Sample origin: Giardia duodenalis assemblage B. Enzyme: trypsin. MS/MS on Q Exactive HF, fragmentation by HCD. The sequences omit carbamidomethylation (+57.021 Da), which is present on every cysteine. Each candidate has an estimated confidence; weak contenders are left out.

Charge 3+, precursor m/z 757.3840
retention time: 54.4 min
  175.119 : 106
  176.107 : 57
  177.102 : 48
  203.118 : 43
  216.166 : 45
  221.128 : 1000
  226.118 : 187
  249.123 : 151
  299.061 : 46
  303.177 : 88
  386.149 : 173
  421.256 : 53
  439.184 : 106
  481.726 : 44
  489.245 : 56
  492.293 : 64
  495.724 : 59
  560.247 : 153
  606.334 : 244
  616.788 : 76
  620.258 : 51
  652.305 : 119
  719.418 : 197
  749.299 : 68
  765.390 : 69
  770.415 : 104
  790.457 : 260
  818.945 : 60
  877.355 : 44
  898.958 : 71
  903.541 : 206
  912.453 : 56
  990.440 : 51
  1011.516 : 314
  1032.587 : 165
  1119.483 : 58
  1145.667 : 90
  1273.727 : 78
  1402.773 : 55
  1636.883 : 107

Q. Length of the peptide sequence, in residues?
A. 19 amino acid residues.

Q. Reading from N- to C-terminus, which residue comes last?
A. Arginine, written R.

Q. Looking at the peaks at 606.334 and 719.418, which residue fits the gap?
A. A gap of 113.084 fits leucine or isoleucine (L/I), residue mass 113.084.

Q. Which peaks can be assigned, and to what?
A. y1+ +R at 175.119, y3+ +VF at 421.256, y4+ +A at 492.293, y5+ +N at 606.334, y6+ +I at 719.418, y7+ +A at 790.457, y8+ +L at 903.541, y9+ +E at 1032.587, y10+ +L at 1145.667, y11+ +Q at 1273.727, y12+ +E at 1402.773, y13++ +H at 770.415, y14+ +P at 1636.883, y14++ at 818.945, y15++ +C at 898.958, y17++ +PQ at 1011.516, b2+ +TF at 249.123, a2+ at 221.128, int(PQ) at 226.118, int(PQC) at 386.149, int(PQCPH) at 620.258, int(PQCPHE) at 749.299

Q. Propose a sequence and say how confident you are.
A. TFPQCPHEQLELAINAVFR
Assignment confidence: 0.99
Other contenders: none in contention

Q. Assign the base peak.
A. That peak, m/z 221.128, is a2+: the first 2 residues (TF), charge 1+, minus CO.

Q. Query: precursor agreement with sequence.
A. The calculated m/z equals 757.3844; accordingly, the error equals -0.5 ppm.

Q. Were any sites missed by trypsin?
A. Zero missed sites.

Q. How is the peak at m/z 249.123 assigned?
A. The peak at m/z 249.123 comes from b2+, that is, the first 2 residues (TF), charge 1+.